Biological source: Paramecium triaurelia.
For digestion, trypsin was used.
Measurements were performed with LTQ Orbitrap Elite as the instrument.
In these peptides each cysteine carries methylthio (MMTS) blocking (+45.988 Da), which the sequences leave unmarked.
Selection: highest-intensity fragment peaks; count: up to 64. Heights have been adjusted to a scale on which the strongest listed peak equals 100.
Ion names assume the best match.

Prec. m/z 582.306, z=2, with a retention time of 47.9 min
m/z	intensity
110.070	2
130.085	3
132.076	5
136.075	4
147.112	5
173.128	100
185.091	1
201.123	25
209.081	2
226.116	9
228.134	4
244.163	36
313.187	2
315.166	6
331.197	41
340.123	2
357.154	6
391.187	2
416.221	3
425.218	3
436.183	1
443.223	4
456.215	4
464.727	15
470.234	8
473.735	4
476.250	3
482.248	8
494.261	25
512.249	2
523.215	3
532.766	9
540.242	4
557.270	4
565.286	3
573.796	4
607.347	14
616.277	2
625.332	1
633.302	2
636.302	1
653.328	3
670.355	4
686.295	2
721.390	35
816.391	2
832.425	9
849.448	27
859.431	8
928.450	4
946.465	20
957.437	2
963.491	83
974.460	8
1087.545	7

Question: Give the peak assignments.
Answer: y1-17 130.085; imm(Y) 136.075; y1 147.112; a2 173.128; int(SP) 185.091; b2 201.123; int(LN) 228.134; y2 244.163; y3-18 313.187; b3 315.166; y3 331.197; int(NQN) 357.154; y7-18^2 416.221; b4-18 425.218; b4 443.223; int(LNQN) 470.234; y8-17^2 473.735; y4-18 476.250; y8^2 482.248; y4 494.261; b5-17 540.242; b5 557.270; parent-17^2 573.796; y5 607.347; b6-17 653.328; b6 670.355; y6 721.390; b7-17 816.391; y7-17 832.425; y7 849.448; y8-17 946.465; y8 963.491

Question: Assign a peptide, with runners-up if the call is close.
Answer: SLNQNIYSPK (confidence 99%)

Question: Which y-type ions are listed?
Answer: y1, y2, y3, y4, y5, y6, y7 and y8.

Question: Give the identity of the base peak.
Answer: m/z 173.128, ion a2, the first 2 residues (SL), charge 1+, minus CO.

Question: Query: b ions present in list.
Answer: b2, b3, b4, b5 and b6.

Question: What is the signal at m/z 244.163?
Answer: You are looking at y2 at m/z 244.163, which corresponds to the last 2 residues (PK), charge 1+.